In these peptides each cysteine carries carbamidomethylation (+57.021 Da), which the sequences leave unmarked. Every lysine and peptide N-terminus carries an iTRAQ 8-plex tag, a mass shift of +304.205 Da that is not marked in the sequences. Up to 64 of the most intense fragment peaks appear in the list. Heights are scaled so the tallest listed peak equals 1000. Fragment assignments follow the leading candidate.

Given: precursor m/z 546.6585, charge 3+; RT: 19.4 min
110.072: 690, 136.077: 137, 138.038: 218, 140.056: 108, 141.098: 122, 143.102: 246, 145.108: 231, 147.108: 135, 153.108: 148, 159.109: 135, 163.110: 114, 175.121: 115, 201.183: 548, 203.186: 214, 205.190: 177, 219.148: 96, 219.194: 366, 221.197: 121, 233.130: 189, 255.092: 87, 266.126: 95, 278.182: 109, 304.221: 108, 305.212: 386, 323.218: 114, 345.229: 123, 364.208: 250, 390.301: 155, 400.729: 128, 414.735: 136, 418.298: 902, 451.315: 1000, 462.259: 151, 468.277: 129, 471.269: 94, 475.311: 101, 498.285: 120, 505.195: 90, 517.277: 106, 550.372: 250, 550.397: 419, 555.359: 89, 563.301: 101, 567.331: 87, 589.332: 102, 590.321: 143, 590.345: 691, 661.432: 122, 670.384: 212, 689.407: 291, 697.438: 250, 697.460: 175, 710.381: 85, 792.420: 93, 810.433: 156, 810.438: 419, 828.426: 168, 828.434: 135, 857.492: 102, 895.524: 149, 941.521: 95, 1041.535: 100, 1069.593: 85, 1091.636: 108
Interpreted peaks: 451.315 (y(1) +K); 550.397 (y(2) +V); 697.460 (y(3) +F); 418.298 (b(1) +L); 555.359 (b(2) +H); 278.182 (b(2)(2+)); 670.384 (b(3) +D); 364.208 (b(4)(2+) +G); 414.735 (b(5)(2+) +T); 941.521 (b(6) +I); 471.269 (b(6)(2+)); 810.438 (b(5)-H2O); 462.259 (b(6)-H2O(2+)); 390.301 (a(1)); 110.072 (imm. H); 305.212 (intact tag)
Candidates, best first:
- LHDGTIFVK (99%)
Mods: only the fixed ones
Formula: C62[13C]14H124N18[15N]2O19
Intensity explained: 40%
Backbone bonds with an ion: 8 of 8
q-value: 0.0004
Measured neutral mass: 1636.954 Da

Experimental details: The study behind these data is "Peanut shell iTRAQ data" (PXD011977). Taxonomy: Arachis hypogaea. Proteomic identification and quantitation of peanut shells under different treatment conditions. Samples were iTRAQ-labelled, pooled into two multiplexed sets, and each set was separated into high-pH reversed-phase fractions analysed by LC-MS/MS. Sample conditions: run type: fraction series; material: shell; extract: high-pH reversed-phase peptide fraction; itraq channels: mixed treatment conditions. Proteolysis was carried out with trypsin. Analysis was carried out on TripleTOF 5600.